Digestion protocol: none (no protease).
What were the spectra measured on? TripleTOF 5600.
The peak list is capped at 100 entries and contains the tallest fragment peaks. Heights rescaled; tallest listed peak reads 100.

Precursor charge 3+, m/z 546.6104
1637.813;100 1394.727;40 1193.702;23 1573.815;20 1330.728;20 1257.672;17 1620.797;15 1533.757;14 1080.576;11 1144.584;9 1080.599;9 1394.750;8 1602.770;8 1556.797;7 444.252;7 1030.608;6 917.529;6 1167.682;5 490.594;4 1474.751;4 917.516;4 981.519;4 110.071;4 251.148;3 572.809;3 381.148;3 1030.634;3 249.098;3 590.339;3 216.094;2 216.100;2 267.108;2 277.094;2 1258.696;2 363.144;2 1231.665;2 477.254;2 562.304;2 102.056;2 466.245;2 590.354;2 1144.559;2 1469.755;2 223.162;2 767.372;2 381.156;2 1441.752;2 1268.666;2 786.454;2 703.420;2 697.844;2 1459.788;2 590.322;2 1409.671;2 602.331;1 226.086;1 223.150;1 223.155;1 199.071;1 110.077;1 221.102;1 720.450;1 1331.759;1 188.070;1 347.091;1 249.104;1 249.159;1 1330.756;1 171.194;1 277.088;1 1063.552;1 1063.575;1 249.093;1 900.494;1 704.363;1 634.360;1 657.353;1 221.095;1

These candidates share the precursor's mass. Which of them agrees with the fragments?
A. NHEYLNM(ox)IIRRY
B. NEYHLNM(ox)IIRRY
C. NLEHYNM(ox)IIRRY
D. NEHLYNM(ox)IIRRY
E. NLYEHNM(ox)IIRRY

D
Matching the b and y ions to the spectrum gives 5 for A, 5 for B, 5 for C, 8 for D and 3 for E.

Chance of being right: 99%
Ion assignments: {"p": 1637.81, "y10": 1394.73, "y10-CH4SO": 1330.73, "y9": 1257.67, "y8": 1144.58, "y7-CH4SO": 917.53, "y7": 981.52, "imm. H": 110.07, "y8(2+)": 572.81, "b3": 381.15, "y4-NH3": 590.34, "a2": 216.10, "b3-H2O": 363.14, "y3-NH3": 477.25, "imm. E": 102.06, "b9": 1144.56, "y5-NH3": 703.42, "b2-H2O": 226.09, "y5": 720.45}